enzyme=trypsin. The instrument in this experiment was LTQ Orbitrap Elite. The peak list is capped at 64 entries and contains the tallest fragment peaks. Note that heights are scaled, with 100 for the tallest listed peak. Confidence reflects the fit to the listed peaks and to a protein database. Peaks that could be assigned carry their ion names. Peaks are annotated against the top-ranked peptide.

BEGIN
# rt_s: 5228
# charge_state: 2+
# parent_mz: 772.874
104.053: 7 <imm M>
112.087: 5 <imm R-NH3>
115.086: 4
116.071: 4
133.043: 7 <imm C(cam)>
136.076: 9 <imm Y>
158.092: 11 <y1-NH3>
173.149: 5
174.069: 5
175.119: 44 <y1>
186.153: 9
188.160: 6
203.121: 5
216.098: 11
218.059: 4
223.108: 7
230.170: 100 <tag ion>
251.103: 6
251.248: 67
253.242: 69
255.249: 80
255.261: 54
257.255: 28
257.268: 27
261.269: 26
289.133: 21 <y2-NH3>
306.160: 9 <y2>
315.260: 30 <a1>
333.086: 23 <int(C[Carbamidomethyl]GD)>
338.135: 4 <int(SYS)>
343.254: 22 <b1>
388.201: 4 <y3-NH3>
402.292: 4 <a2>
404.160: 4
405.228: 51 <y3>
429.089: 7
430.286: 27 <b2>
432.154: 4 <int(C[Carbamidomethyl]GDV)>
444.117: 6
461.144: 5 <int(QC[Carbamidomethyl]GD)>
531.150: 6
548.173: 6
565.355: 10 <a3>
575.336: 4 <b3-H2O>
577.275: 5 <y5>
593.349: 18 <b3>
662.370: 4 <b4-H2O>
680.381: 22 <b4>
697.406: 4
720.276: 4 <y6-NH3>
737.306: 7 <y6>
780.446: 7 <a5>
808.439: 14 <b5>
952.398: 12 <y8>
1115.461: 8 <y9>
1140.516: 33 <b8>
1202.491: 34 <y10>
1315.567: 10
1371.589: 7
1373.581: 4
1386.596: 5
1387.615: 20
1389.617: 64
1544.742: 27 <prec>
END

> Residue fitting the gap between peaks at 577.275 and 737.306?
Observed 160.031, residue mass 160.031, matched to cysteine (C) with carbamidomethylation.

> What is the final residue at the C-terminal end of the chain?
Residue: arginine (R).

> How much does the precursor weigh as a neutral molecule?
Take the m/z, subtract 1.00728, multiply what remains by 2, and you get 1543.733 Da.

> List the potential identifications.
- [TMT6plex]-ISYSQC[Carbamidomethyl]GDVMR (confidence 99%)

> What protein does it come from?
Zgc:153867 (A0A3Q2C728), residues 28 to 38; it is shared, with other genes numbering 3.

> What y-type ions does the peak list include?
y1, y2, y3, y5, y6, y8, y9 and y10.